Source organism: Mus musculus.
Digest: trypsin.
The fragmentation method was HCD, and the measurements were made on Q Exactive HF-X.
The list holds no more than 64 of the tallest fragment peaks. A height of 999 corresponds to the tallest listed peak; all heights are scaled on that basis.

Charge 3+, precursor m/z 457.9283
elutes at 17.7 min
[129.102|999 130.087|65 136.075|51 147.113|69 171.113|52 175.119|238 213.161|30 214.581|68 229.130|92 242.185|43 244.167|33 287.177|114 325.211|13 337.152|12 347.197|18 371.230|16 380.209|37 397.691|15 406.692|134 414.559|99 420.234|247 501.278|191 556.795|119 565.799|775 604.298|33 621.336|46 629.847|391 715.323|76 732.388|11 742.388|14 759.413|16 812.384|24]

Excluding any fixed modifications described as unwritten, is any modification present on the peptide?
No, none to report.

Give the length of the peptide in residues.
Peptide length = 11 residues.

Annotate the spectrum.
175.119 = y1, 242.185 = b2, 287.177 = y4(2+), 371.230 = b3, 380.209 = y6(2+), 420.234 = y10(3+), 501.278 = y8(2+), 556.795 = y9-H2O(2+), 565.799 = y9(2+), 621.336 = y10-NH3(2+), 629.847 = y10(2+), 742.388 = y6-NH3, 759.413 = y6

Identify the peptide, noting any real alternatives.
IKENKGEERLR (confidence 0.99)